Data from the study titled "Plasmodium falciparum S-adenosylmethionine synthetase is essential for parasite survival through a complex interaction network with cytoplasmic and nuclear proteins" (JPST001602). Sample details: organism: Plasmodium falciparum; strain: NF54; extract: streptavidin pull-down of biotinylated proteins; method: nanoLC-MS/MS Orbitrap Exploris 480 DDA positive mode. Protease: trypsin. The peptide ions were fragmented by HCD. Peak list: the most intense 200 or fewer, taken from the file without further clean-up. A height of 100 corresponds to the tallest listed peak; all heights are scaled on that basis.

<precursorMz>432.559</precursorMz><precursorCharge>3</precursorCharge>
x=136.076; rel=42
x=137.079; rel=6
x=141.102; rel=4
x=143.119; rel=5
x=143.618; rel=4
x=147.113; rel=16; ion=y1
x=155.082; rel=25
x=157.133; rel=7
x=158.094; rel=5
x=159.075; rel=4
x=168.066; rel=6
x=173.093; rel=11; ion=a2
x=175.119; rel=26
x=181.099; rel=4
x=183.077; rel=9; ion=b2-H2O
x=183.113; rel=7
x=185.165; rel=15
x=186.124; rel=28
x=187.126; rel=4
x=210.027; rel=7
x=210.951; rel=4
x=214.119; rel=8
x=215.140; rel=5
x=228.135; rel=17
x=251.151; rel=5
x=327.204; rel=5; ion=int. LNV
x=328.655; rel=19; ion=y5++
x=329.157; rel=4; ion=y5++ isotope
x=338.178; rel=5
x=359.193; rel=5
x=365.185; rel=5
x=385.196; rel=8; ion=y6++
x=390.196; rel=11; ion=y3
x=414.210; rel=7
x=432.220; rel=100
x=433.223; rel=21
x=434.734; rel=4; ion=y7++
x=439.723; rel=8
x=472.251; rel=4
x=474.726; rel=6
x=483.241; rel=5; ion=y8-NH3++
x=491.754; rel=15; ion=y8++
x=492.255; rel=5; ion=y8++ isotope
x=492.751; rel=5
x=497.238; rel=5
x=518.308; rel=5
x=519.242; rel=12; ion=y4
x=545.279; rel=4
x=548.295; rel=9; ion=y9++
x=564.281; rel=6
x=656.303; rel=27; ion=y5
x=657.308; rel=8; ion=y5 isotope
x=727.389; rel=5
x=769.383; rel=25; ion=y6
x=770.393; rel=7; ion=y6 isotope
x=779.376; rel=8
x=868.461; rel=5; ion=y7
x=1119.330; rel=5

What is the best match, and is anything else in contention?
EALNVLHENEK 0.99

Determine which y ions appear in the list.
y1, y3, y4, y5, y6, y7, y8 and y9.